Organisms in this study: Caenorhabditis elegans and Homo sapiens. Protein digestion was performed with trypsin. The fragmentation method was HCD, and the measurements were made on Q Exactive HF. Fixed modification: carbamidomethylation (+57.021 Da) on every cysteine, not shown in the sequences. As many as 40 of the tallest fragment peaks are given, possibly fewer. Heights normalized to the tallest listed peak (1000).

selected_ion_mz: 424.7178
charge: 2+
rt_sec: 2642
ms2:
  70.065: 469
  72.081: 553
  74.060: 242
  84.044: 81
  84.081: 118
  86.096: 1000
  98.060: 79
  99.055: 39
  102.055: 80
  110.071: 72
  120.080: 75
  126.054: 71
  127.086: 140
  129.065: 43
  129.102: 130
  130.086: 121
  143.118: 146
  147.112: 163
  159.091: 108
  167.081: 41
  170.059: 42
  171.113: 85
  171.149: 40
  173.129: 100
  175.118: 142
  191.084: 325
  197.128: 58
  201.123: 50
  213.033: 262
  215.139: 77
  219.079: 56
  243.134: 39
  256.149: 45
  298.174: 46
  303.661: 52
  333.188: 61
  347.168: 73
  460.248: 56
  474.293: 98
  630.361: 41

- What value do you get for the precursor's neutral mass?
  Multiplying (m/z − 1.00728) by 2 gives a neutral mass of 847.421 Da.

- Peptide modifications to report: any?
  Yes, specifically oxidation on M1.

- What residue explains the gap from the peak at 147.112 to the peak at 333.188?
  Between the peaks lies a gap of 186.076, matching tryptophan (W), for which the residue mass is 186.079.

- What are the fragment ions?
  70.065  immonium P
84.081  immonium K-NH3
86.096  immonium L/I
129.102  y1-H2O
130.086  y1-NH3
147.112  y1
159.091  immonium W
173.129  internal-SL-CO
191.084  a2
201.123  internal-SL
219.079  b2
298.174  internal-PSL
333.188  y2
630.361  y5

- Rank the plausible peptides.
  M(+15.99)APSLWK - strong, 95%